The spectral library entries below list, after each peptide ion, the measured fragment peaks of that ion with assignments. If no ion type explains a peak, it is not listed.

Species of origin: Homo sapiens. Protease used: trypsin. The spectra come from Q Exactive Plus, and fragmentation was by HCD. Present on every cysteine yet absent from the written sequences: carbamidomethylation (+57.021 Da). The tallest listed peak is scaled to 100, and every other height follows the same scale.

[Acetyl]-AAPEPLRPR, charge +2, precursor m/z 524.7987
[
[864.504,26] "y7"
[847.477,20] "y7-NH3"
[777.424,6] "b7"
[767.457,6] "y6"
[750.427,12] "y6-NH3"
[749.437,4] "y6-H2O"
[638.408,38] "y5"
[621.382,50] "y5-NH3"
[468.274,33] "y8²⁺"
[432.755,100] "y7²⁺"
[424.242,23] "y7-NH3²⁺"
[319.708,84] "y5²⁺"
[311.195,15] "y5-NH3²⁺"
[298.140,6] "internal-APE"
[282.145,6] "b3"
[272.171,22] "y2"
[227.102,37] "internal-PE"
[199.107,25] "internal-PE-CO"
[185.092,11] "b2"
[175.119,15] "y1"
[169.097,7] "internal-AP"
[141.102,4] "internal-AP-CO"
[114.055,5] "b1"
[112.087,7] "R-NH3 immonium"
]
Probability correct: 0.99

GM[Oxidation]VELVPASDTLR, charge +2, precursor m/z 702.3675
[
[1199.663,7] "y11"
[1100.595,16] "y10"
[971.550,19] "y9"
[858.467,23] "y8"
[759.398,100] "y7"
[742.377,3] "b7"
[546.261,6] "b5"
[482.262,6] "b5-CH4SO"
[433.174,6] "b4"
[389.251,9] "y3"
[342.202,6] "internal-VEL"
[304.132,12] "b3"
[243.133,4] "internal-EL"
[229.118,8] "internal-VE"
[215.138,4] "internal-TL"
[205.064,30] "b2"
[201.124,5] "internal-VE-CO"
[175.119,15] "y1"
[102.055,6] "E immonium"
]
Probability correct: 0.90

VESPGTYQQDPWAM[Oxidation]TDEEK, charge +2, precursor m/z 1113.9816
[
[1348.527,15] "y11-NH3"
[1237.503,25] "y10"
[1173.506,18] "y10-CH4SO"
[1122.475,100] "y9"
[1058.476,75] "y9-CH4SO"
[956.407,34] "y16²⁺"
[947.891,11] "y16-NH3²⁺"
[924.406,19] "y16-CH4SO²⁺"
[839.343,30] "y7"
[775.345,24] "y7-CH4SO"
[768.306,26] "y6"
[675.312,17] "internal-PGTYQQ"
[621.274,27] "y5"
[547.249,21] "internal-PGTYQ"
[520.223,18] "y4"
[419.191,14] "internal-PGTY"
[405.198,11] "y3"
[387.187,10] "y3-H2O"
[316.150,10] "b3"
[276.155,14] "y2"
[258.144,11] "y2-H2O"
[256.129,19] "internal-PGT"
[238.118,12] "internal-PGT-H2O"
[229.118,32] "b2"
[201.123,12] "a2"
[147.112,12] "y1"
[136.076,12] "Y immonium"
[129.102,16] "y1-H2O"
]
Probability correct: 0.99

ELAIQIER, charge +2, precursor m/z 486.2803
[
[729.424,85] "y6"
[658.388,37] "y5"
[545.304,100] "y4"
[528.277,23] "y4-NH3"
[527.295,15] "y4-H2O"
[417.244,36] "y3"
[314.171,9] "b3"
[313.186,10] "internal-AIQ"
[304.161,17] "y2"
[296.160,9] "b3-H2O"
[287.134,6] "y2-NH3"
[243.133,27] "b2"
[242.150,12] "internal-IQ"
[225.123,13] "b2-H2O"
[215.139,78] "a2"
[185.128,12] "internal-LA"
[175.119,59] "y1"
[158.092,10] "y1-NH3"
[157.134,31] "internal-LA-CO"
[112.087,7] "R-NH3 immonium"
[102.055,11] "a1"
]
Probability correct: 0.99

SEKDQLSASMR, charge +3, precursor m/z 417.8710
[
[588.261,19] "b5"
[551.260,73] "y5"
[464.228,49] "y4"
[393.190,31] "y3"
[189.086,17] "a2"
[175.119,100] "y1"
[158.092,17] "y1-NH3"
]
Probability correct: 0.99